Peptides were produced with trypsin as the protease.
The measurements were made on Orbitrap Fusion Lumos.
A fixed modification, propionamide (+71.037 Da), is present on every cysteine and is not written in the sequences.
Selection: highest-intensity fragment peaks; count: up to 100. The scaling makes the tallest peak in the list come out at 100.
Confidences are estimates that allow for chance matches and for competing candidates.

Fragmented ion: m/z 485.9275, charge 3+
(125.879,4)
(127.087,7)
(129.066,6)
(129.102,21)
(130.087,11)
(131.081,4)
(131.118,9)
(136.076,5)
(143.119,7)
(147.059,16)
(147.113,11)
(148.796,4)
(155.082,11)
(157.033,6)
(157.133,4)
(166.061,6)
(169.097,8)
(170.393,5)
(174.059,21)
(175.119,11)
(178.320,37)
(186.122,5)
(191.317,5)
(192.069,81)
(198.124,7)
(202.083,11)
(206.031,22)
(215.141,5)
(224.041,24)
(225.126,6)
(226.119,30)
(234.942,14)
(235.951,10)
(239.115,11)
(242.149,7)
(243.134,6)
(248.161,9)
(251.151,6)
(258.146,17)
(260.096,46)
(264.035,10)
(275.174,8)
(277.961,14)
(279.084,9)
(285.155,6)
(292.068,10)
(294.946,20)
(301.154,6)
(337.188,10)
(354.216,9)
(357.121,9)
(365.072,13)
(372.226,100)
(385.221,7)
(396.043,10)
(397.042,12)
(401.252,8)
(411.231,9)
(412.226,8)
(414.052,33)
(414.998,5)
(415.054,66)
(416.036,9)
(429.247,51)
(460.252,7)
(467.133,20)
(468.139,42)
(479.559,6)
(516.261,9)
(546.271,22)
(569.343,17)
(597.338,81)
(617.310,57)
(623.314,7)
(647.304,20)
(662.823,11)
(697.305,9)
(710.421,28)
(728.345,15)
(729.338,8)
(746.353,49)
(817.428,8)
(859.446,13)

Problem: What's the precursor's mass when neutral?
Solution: Neutral mass = 3 × (m/z − 1.00728) = 1454.761 Da.

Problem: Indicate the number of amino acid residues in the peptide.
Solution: The peptide has 13 residues.

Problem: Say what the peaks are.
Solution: 129.102 is y1-18, 130.087 is y1-17, 147.113 is y1, 198.124 is b2-18, 258.146 is y2-17, 275.174 is y2, 301.154 is int SNV, 354.216 is y3-18, 372.226 is y3, 401.252 is a4, 429.247 is b4, 546.271 is y4, 569.343 is a6, 597.338 is b6, 617.310 is y5, 710.421 is b7, 728.345 is y6-18, 746.353 is y6, 859.446 is y7

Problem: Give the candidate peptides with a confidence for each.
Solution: KSNVPALEACPQK
Conf.: secure

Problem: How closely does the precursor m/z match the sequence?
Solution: Expected m/z 485.9257; deviation +3.8 ppm.